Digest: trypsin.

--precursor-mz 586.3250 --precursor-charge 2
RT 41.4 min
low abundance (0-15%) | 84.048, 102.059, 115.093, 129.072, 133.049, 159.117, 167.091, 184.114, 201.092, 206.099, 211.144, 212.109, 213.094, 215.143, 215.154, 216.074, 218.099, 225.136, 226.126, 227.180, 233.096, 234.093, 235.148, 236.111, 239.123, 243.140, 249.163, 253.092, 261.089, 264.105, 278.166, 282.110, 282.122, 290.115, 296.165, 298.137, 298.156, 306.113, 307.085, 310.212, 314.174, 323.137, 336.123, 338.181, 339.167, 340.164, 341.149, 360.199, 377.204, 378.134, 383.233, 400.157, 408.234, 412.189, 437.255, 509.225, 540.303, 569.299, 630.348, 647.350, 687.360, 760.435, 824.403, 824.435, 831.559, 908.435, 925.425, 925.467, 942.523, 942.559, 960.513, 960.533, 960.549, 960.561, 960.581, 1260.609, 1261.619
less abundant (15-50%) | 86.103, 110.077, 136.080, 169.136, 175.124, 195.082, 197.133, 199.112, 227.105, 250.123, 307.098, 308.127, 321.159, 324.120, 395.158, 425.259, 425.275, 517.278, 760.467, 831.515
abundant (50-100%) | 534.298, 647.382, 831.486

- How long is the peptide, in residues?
  Number of residues: 10.

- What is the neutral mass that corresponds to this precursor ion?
  Evaluating 2 × (m/z − 1.00728) gives 1170.635 Da.

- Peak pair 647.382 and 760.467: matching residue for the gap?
  The spacing of 113.085 matches leucine or isoleucine (L/I), whose residue mass is 113.084.

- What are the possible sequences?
  NPEAILPVYR (99%)

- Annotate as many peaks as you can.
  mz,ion
175.124,y1
184.114,a2
195.082,b2-NH3
212.109,b2
296.165,int. EAI-H2O
298.137,int. PEA
310.212,int. LPV
314.174,int. EAI
321.159,y2-NH3
323.137,b3-H2O
324.120,b3-NH3
338.181,y2
341.149,b3
360.199,int. PVY
395.158,b4-NH3
412.189,b4
437.255,y3
517.278,y4-NH3
534.298,y4
630.348,y5-NH3
647.382,y5
760.467,y6
831.515,y7
942.523,y8-H2O
960.549,y8

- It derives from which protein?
  Methionine--tRNA ligase (metG, P56127, Helicobacter pylori), residues 180 to 189.

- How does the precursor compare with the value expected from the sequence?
  A theoretical m/z of 586.3271 puts the error at -3.6 ppm.

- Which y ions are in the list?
  y1, y2, y3, y4, y5, y6, y7 and y8.